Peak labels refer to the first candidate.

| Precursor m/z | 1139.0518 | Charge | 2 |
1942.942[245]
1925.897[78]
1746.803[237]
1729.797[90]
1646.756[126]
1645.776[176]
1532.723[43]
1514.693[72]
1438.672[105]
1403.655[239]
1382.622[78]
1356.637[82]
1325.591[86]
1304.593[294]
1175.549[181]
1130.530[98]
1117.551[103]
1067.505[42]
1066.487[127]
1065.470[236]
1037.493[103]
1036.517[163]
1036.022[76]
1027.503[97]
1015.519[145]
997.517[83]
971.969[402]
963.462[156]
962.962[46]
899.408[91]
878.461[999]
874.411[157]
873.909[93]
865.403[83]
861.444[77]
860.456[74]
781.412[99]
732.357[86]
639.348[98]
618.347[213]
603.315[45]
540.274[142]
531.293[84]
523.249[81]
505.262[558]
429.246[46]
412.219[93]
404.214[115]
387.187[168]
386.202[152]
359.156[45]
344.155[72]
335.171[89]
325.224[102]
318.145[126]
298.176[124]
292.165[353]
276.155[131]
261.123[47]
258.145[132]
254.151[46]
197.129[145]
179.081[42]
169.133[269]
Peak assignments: [(276.155, "y2"), (404.214, "y3"), (505.262, "y4"), (618.347, "y5"), (781.412, "y6"), (878.461, "y7"), (1015.519, "y8"), (1175.549, "y9"), (1304.593, "y10"), (1403.655, "y11"), (1645.776, "y13"), (1746.803, "y14"), (873.909, "y14^2+"), (1942.942, "y16"), (971.969, "y16^2+"), (1036.022, "y17^2+"), (335.171, "b2"), (531.293, "b4"), (258.145, "y2-H2O"), (386.202, "y3-H2O"), (387.187, "y3-NH3"), (860.456, "y7-H2O"), (997.517, "y8-H2O"), (1514.693, "y12-NH3"), (1729.797, "y14-NH3"), (865.403, "y14-NH3^2+"), (1925.897, "y16-NH3"), (962.962, "y16-H2O^2+"), (963.462, "y16-NH3^2+"), (1027.503, "y17-NH3^2+"), (318.145, "b2-NH3"), (1382.622, "b11-NH3"), (179.081, "a1"), (1130.530, "precursor-NH3^2+"), (169.133, "internal-PV-CO"), (197.129, "internal-PV"), (261.123, "internal-PY"), (298.176, "internal-PVT"), (325.224, "internal-KPV"), (344.155, "internal-TNQ"), (359.156, "internal-TQE"), (412.219, "internal-PVTN"), (540.274, "internal-PVTNQ"), (603.315, "internal-PYLTQ"), (639.348, "internal-PVTNQV"), (732.357, "internal-PYLTQE"), (874.411, "y14^2+ M+1"), (1036.517, "y17^2+ M+1")]
Matches:
  [+43.0058]-YKPVTNQVEC[+57.0215]HPYLTQEK (high, 99%)
Mods: carbamylation on the N-terminus and carbamidomethylation on C10
Elemental formula: C100H153N27O32S
Calculated monoisotopic mass: 2276.0896 Da
Backbone bonds with an ion: 14 of 17
Measured neutral mass: 2276.089 Da
Order not shown by the fragments: P3-V4, N6-Q7, E17-K18

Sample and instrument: The sample originates from Homo sapiens. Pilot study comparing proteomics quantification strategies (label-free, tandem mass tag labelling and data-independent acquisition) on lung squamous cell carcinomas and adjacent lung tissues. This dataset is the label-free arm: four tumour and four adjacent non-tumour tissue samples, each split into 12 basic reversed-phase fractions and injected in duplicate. The sample: material: lung tissue; clinical group: lung squamous cell carcinoma tumor; method: label-free LC-MS/MS, Q Exactive, basic reversed-phase fractionation; fraction: bRPLC fraction 01. The peptides come from proteins digested with trypsin. Ion dissociation was performed by HCD.